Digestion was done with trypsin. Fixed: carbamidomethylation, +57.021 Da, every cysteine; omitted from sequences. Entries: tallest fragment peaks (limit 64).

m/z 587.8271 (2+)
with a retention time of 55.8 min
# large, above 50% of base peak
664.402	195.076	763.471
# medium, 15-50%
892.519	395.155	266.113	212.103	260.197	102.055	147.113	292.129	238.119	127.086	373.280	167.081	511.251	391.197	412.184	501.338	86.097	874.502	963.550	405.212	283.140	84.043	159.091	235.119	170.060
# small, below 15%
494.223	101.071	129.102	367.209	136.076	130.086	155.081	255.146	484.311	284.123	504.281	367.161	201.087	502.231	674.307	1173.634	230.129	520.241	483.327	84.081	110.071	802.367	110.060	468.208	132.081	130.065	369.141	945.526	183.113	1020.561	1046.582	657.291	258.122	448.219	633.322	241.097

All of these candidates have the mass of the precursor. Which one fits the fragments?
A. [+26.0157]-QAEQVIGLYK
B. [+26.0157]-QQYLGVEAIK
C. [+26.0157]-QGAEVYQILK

Option C: [+26.0157]-QGAEVYQILK.

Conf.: fairly confident
Matched peaks: immonium E-H2O (84.043), immonium K-NH3 (84.081), immonium L/I (86.097), immonium Q (101.071), immonium E (102.055), a1 (127.086), y1-H2O (129.102), y1-NH3 (130.086), immonium Y (136.076), y1 (147.113), b1 (155.081), b2-NH3 (195.076), int. AE (201.087), b2 (212.103), a3 (255.146), y2 (260.197), b3-NH3 (266.113), b3 (283.140), int. YQ (292.129), y3 (373.280), int. VYQ (391.197), b4-NH3 (395.155), int. YQI (405.212), b4 (412.184), y4-H2O (483.327), y4-NH3 (484.311), b5-NH3 (494.223), y4 (501.338), int. VYQI (504.281), b5 (511.251), int. EVYQ (520.241), b6-NH3 (657.291), y5 (664.402), b6 (674.307), y6 (763.471), b7 (802.367), y7-H2O (874.502), y7 (892.519), y8 (963.550), y9 (1020.561)